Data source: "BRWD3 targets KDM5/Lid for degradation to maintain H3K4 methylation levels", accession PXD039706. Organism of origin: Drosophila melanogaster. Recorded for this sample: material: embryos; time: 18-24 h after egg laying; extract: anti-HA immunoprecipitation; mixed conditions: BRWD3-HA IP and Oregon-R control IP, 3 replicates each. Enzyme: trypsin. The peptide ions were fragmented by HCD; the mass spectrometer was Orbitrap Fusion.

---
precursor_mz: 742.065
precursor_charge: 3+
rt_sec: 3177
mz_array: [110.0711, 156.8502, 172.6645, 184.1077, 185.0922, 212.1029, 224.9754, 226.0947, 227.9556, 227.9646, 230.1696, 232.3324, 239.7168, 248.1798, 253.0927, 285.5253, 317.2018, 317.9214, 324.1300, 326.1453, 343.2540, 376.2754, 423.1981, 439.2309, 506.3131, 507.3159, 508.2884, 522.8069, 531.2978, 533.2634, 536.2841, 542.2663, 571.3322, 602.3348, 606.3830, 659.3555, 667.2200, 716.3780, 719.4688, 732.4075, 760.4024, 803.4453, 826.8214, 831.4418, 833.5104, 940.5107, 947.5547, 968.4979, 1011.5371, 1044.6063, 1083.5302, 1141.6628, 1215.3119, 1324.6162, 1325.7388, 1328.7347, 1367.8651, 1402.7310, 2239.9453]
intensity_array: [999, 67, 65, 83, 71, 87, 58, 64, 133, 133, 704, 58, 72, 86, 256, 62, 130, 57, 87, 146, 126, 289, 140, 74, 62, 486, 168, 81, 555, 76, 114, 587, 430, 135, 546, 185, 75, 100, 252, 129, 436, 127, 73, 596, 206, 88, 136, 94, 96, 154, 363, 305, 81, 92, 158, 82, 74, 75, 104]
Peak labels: 110.0711 is imm(H), 230.1696 is whole tag, 831.4418 is b7, 542.2663 is b9++, 531.2978 is b3, 606.3830 is y3, 507.3159 is y2, 760.4024 is b6, 571.3322 is y8++, 1083.5302 is b9, 1141.6628 is y8, 376.2754 is y1, 253.0927 is internal-HD, 719.4688 is y4, 833.5104 is y5, 659.3555 is b5, 1044.6063 is y7, 326.1453 is internal-PNN, 423.1981 is internal-PPNN, 947.5547 is y6, 602.3348 is b4, 317.2018 is b1, 732.4075 is a6, 803.4453 is a7, 536.2841 is internal-PPNNL, 968.4979 is b8, 212.1029 is internal-PN, 324.1300 is internal-AHD, 184.1077 is internal-PN-CO, 522.8069 is y7++, 533.2634 is b9-H2O++, 439.2309 is internal-PNNL
Top hit: [TMT6plex]-SVDAGTAHDPPNNLVMK[TMT6plex]
Confidence: 0.99
Modifications: a TMT 6/10/11-plex tag on the N-terminus and a TMT 6/10/11-plex tag on K17
Chemical formula: C90[13C]8H160N24[15N]2O30S
Calculated mass: 2223.1723 Da
Share of listed intensity explained: 79%
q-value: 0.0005
Protein match: Lamin-C (LamC, Q03427)
Organism: Drosophila melanogaster
Residues the ladder does not order: V2-D3